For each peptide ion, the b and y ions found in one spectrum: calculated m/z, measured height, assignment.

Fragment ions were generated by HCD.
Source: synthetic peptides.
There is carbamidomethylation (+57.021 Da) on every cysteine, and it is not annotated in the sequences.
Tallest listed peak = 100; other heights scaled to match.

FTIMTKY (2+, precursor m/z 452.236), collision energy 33
	{182.081, 84} y1
	{249.123, 53} b2
	{310.176, 100} y2
	{411.224, 73} y3
	{542.264, 86} y4
	{655.348, 68} y5
	{756.396, 35} y6

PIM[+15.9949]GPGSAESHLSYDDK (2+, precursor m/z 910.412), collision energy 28
	{147.113, 2} y1
	{211.144, 18} b2
	{262.140, 27} y2
	{358.180, 56} b3
	{377.167, 14} y3
	{415.201, 12} b4
	{540.230, 17} y4
	{569.275, 3} b6
	{597.285, 3} b12++
	{627.262, 35} y5
	{703.315, 11} y13++
	{727.344, 3} b8
	{731.826, 3} y14++
	{740.346, 15} y6
	{779.846, 21} b15++
	{805.344, 100} y15++
	{837.359, 24} b16++
	{856.387, 9} b9
	{861.886, 21} y16++
	{877.405, 12} y7
	{964.437, 21} y8
	{1080.478, 5} b11
	{1093.480, 14} y9
	{1164.517, 14} y10
	{1193.562, 18} b12
	{1251.549, 11} y11
	{1280.594, 11} b13
	{1308.570, 3} y12
	{1405.623, 21} y13
	{1443.657, 3} b14
	{1462.645, 32} y14
	{1609.680, 5} y15

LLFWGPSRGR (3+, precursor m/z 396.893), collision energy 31
	{175.119, 6} y1
	{227.175, 9} b2
	{232.140, 2} y2
	{286.667, 3} y5++
	{315.178, 20} y6++
	{408.217, 34} y7++
	{481.751, 100} y8++
	{538.293, 42} y9++
	{572.326, 2} y5
	{629.348, 11} y6
	{815.427, 2} y7

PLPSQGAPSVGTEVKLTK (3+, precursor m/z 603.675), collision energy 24
	{147.113, 1} y1
	{211.144, 35} b2
	{248.160, 1} y2
	{438.263, 3} y8++
	{487.798, 1} y9++
	{523.287, 1} b5
	{579.840, 10} y11++
	{588.408, 2} y5
	{643.869, 5} y13++
	{651.346, 5} b7
	{707.899, 4} y14++
	{717.451, 1} y6
	{751.415, 5} y15++
	{799.941, 100} y16++
	{818.498, 1} y7
	{835.431, 1} b9
	{856.483, 2} y17++
	{875.520, 6} y8
	{1158.673, 4} y11

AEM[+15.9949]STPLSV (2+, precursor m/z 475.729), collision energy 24
	{118.086, 37} y1
	{201.087, 12} b2
	{205.118, 100} y2
	{415.255, 25} y4
	{536.202, 27} b5
	{633.255, 11} b6
	{746.339, 31} b7
	{833.371, 12} b8

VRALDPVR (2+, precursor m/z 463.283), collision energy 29
	{175.119, 20} y1
	{256.177, 2} b2
	{326.692, 2} b6++
	{371.240, 100} y3
	{440.298, 2} b4
	{486.267, 1} y4
	{555.325, 100} b5
	{599.351, 1} y5
	{652.378, 2} b6
	{670.388, 8} y6
	{751.446, 6} b7

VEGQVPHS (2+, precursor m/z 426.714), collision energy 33
	{229.118, 19} b2
	{243.109, 17} y2
	{286.140, 1} b3
	{340.162, 100} y3
	{414.198, 3} b4
	{439.230, 8} y4
	{624.310, 24} y6
	{753.353, 13} y7

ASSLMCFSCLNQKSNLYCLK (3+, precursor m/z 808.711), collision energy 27
	{147.113, 3} y1
	{159.076, 8} b2
	{246.108, 7} b3
	{260.197, 6} y2
	{359.193, 12} b4
	{420.228, 13} y3
	{490.233, 5} b5
	{513.276, 3} y8++
	{583.291, 11} y4
	{634.327, 5} y10++
	{650.264, 1} b6
	{690.869, 4} y11++
	{696.375, 6} y5
	{770.884, 11} y12++
	{810.418, 5} y6
	{814.400, 38} y13++
	{887.934, 50} y14++
	{897.450, 16} y7
	{967.950, 100} y15++
	{1025.545, 8} y8
	{1033.470, 85} y16++
	{1090.012, 13} y17++
	{1133.528, 13} y18++
	{1153.603, 4} y9
	{1177.044, 2} y19++
	{1267.646, 7} y10
	{1380.730, 3} y11
	{1540.761, 2} y12
	{1627.793, 2} y13

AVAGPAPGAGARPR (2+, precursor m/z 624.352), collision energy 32
	{171.113, 28} b2
	{175.119, 11} y1
	{242.150, 9} b3
	{272.172, 22} y2
	{299.171, 12} b4
	{391.225, 48} y8++
	{396.224, 5} b5
	{426.744, 2} y9++
	{467.261, 14} b6
	{475.270, 46} y10++
	{503.781, 74} y11++
	{539.299, 100} y12++
	{556.331, 6} y5
	{588.833, 16} y13++
	{627.369, 3} y6
	{684.390, 8} y7
	{692.373, 2} b9
	{781.443, 69} y8
	{852.480, 7} y9
	{949.533, 25} y10
	{976.532, 11} b12
	{1006.554, 15} y11
	{1073.585, 3} b13
	{1077.591, 13} y12

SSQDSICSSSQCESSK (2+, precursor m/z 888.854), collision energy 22
	{321.177, 16} y3
	{418.157, 21} b4
	{450.219, 11} y4
	{505.189, 16} b5
	{610.250, 21} y5
	{618.273, 32} b6
	{738.309, 11} y6
	{778.304, 21} b7
	{801.822, 32} y14++
	{825.341, 26} y7
	{865.336, 5} b8
	{912.373, 26} y8
	{952.368, 5} b9
	{999.405, 47} y9
	{1159.435, 100} y10
	{1167.458, 5} b11
	{1272.520, 16} y11
	{1359.552, 16} y12
	{1474.578, 11} y13